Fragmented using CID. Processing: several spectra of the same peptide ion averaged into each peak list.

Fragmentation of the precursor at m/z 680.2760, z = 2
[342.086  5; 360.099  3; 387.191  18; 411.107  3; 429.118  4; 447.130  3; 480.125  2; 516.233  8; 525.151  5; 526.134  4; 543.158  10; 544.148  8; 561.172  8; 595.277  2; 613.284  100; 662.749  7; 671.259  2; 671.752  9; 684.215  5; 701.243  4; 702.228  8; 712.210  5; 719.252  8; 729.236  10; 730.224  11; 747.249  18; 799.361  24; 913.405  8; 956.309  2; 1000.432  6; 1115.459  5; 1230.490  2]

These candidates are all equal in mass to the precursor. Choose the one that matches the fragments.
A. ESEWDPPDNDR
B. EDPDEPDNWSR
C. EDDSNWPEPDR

Candidate C. The number of matched b and y ions is 1 for A, 2 for B and 12 for C.

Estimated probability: 0.99
Interpreted peaks:
m/z 342.086: b3-H2O
m/z 360.099: b3
m/z 387.191: y3
m/z 429.118: b4-H2O
m/z 447.130: b4
m/z 516.233: y4
m/z 543.158: b5-H2O
m/z 544.148: b5-NH3
m/z 561.172: b5
m/z 595.277: y5-H2O
m/z 613.284: y5
m/z 671.259: parent-H2O 2+
m/z 671.752: parent-NH3 2+
m/z 719.252: a6
m/z 729.236: b6-H2O
m/z 730.224: b6-NH3
m/z 747.249: b6
m/z 799.361: y6
m/z 913.405: y7
m/z 956.309: b8-NH3
m/z 1000.432: y8
m/z 1115.459: y9
m/z 1230.490: y10